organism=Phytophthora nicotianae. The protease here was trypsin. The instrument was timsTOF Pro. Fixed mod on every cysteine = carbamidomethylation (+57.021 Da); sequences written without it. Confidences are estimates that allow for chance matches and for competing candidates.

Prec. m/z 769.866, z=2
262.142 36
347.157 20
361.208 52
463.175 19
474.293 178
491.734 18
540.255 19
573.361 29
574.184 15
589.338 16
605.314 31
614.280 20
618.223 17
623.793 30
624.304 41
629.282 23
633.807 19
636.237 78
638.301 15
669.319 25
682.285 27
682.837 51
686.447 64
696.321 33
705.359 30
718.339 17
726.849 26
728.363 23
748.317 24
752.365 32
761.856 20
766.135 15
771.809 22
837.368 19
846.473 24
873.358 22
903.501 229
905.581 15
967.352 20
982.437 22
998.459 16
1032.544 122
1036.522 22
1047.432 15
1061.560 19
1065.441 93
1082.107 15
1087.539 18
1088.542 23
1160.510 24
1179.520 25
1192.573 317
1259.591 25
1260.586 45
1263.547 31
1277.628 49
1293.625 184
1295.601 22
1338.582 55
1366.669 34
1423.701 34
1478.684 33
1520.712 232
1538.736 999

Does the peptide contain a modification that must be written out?
No, none.

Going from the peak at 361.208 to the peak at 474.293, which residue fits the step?
Here the gap is 113.085, a match for leucine or isoleucine (L/I) with its residue mass of 113.084.

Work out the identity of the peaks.
* 262.142 = y2
* 361.208 = y3
* 474.293 = y4
* 573.361 = y5
* 686.447 = y6
* 846.473 = y7
* 903.501 = y8
* 1032.544 = y9
* 1192.573 = y10
* 1293.625 = y11
* 682.837 = y12^2
* 347.157 = b4
* 636.237 = b6
* 1065.441 = b10
* 638.301 = y11-H2O^2
* 618.223 = b6-H2O
* 1047.432 = b10-H2O
* 1160.510 = b11-H2O
* 1259.591 = b12-H2O

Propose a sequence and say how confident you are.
{"SSATCEGCLVIVDK": 0.99}

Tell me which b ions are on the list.
b4, b6 and b10.

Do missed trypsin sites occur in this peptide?
None were missed.

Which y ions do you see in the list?
y2, y3, y4, y5, y6, y7, y8, y9, y10, y11 and y12.

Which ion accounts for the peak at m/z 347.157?
Peak at m/z 347.157, assigned b4: the first 4 residues (SSAT), charge 1+.